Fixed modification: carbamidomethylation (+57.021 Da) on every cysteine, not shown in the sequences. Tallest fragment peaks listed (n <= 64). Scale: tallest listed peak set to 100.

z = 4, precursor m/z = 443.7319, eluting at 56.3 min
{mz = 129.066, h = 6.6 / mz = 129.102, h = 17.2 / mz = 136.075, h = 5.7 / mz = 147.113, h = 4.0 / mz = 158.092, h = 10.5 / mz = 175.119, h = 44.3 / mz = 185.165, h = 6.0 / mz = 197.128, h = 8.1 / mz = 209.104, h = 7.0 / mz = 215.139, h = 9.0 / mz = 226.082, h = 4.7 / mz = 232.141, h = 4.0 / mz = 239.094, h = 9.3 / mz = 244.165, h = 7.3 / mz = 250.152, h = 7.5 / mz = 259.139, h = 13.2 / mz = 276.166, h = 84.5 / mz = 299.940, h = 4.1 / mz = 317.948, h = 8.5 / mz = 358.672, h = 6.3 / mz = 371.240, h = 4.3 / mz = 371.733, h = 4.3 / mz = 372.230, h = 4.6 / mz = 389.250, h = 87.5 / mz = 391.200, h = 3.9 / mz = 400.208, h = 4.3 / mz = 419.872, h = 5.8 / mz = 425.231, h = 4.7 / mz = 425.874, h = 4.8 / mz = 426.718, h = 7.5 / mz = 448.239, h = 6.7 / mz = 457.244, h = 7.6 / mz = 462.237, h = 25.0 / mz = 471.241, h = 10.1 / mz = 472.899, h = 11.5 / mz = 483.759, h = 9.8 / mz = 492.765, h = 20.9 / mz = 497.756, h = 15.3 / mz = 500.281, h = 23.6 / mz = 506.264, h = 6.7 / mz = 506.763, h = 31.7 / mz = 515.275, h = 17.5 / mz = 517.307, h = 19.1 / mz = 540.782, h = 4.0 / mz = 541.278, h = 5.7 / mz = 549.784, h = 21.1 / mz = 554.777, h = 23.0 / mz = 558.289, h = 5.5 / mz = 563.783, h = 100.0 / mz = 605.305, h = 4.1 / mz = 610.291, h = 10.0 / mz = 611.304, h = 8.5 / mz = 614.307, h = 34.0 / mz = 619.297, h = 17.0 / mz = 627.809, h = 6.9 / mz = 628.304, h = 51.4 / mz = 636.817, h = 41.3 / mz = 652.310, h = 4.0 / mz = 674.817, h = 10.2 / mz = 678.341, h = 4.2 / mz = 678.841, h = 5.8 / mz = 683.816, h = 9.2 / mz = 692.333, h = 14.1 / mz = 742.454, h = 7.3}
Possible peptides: {"ELDRERAAANEQLTR": "low, 60%", "DLERERAAANEQLTR": "low, 40%"}
The evidence is split between these peptides.
Identified fragments, taking the likeliest candidate: 158.092 -> y1-NH3, 175.119 -> y1, 215.139 -> a2, 250.152 -> y4-H2O(2+), 259.139 -> y2-NH3, 276.166 -> y2, 371.240 -> y3-H2O, 389.250 -> y3, 391.200 -> b6-H2O(2+), 400.208 -> b6(2+), 426.718 -> b7-H2O(2+), 462.237 -> b8-H2O(2+), 471.241 -> b8(2+), 497.756 -> b9-H2O(2+), 500.281 -> y4-NH3, 506.763 -> b9(2+), 517.307 -> y4, 554.777 -> b10-H2O(2+), 563.783 -> b10(2+), 619.297 -> b11-H2O(2+), 628.304 -> b11(2+), 683.816 -> b12-NH3(2+), 692.333 -> b12(2+)

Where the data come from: The study's record names Homo sapiens and Mus musculus. Enzyme used for proteolysis: trypsin. Spectra were acquired on Q Exactive.